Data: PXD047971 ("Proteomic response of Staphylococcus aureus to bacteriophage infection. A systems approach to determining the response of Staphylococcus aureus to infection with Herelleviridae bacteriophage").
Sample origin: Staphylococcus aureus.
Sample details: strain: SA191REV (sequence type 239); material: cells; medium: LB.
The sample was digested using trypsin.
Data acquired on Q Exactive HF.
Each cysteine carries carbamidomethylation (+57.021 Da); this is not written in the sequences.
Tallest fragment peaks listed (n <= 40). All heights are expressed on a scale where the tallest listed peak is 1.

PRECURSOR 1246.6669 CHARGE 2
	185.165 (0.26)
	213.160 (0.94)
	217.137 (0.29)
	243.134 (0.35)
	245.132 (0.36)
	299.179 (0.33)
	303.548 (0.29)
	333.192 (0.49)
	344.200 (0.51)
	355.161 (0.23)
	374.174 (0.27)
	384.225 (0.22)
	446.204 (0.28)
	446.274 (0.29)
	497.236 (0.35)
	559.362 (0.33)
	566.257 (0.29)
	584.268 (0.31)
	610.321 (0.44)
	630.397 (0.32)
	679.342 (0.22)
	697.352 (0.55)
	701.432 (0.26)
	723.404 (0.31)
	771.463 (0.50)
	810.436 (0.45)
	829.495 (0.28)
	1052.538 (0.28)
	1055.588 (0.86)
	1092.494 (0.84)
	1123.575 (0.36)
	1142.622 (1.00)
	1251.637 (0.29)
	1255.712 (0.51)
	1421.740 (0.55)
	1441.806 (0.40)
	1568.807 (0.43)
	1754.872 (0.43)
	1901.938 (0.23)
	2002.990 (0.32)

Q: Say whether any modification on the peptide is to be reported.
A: Nope.

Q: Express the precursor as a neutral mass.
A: 2491.319 Da, from (m/z − 1.00728) × 2.

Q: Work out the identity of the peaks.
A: 1142.62 is y11, 213.16 is b2, 1055.59 is y10, 1255.71 is y12, 344.20 is b3, 333.19 is y2, 1441.81 is y14, 497.24 is internal PEGAAA, 559.36 is y4, 630.40 is y5, 446.27 is y3, 829.50 is y8, 374.17 is internal MLE, 701.43 is y6, 185.17 is a2, 355.16 is internal PEGA

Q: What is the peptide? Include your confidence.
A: VLMLENSTYSVISPEGAAALLWK (0.90)